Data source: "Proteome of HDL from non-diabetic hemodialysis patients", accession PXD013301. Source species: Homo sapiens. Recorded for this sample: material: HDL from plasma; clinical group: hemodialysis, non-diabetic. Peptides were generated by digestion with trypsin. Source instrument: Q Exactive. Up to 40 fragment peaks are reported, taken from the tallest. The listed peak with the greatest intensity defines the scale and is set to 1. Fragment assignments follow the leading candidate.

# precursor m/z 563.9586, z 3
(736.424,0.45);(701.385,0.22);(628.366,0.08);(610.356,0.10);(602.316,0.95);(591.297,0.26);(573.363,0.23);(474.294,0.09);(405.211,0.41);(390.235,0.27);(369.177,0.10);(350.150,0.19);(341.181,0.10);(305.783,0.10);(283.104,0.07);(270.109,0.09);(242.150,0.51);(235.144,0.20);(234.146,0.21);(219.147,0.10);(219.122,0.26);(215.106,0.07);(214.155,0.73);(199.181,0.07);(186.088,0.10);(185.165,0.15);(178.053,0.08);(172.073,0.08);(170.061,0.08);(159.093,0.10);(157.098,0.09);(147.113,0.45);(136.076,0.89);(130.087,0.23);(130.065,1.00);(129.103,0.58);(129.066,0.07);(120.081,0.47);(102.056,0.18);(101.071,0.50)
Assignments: y1 +K = 147.113, y2 +S = 234.146, y4 +GV = 390.235, y6 +PD = 602.316, y7 +V = 701.385, b1 +[+57.0215]-A = 129.066, b2 +L = 242.150, b3 +Y = 405.211, b4 +W = 591.297, y1-H2O = 129.103, y1-NH3 = 130.087, a1 = 101.071, a2 = 214.155, int. GV = 157.098, int. NG = 172.073, int. GQ = 186.088, int. PDG = 270.109, int. YW = 350.150, int. VPDG = 369.177, Y immonium = 136.076, W immonium = 159.093
First choice: [+57.0215]-ALYWVNGQVPDGVSK
Estimated confidence: 90%
Modified residues: carbamidomethylation on the N-terminus | Calculated mass: 1688.8522 Da | Error: +1.0 ppm | Explained intensity: 64% | Bonds covered: 9 of 14 | From protein: Apolipoprotein B-100 (APOB, P04114) | Taxon: Homo sapiens | Neutral mass: 1688.854 Da